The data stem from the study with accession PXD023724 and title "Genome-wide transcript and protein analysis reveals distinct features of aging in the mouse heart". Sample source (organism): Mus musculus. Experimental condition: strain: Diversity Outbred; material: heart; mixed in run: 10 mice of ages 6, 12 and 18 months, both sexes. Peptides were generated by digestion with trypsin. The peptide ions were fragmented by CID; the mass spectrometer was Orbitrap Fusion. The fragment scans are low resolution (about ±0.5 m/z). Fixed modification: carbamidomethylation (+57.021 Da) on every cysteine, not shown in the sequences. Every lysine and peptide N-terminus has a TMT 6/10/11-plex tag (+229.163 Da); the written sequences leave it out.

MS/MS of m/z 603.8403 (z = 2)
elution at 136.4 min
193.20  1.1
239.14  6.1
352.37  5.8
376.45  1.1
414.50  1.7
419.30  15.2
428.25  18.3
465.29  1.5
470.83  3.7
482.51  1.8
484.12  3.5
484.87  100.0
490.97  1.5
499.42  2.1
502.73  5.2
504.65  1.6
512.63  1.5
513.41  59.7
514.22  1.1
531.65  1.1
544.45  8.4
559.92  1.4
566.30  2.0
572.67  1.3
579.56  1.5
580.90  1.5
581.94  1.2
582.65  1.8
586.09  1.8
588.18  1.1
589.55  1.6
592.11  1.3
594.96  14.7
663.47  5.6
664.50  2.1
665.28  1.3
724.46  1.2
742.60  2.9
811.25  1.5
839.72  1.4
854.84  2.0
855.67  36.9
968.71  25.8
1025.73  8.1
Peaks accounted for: 239.14 [y2], 352.37 [y3], 566.30 [y5], 663.47 [y6], 544.45 [b3], 742.60 [b5], 855.67 [b6], 968.71 [b7], 1025.73 [b8], 594.96 [precursor-18^2], 664.50 [y6 iso1]
Assignment: GWAPTLIGY
Est. probability: 99%
Close rivals: none
PTMs: only the fixed ones
Calculated monoisotopic mass: 1205.6647 Da
Intensity explained: 33%
Bond coverage: 6 of 8
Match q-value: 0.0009
Termini: one end was not made by the enzyme
Order taken from the database: G1-A3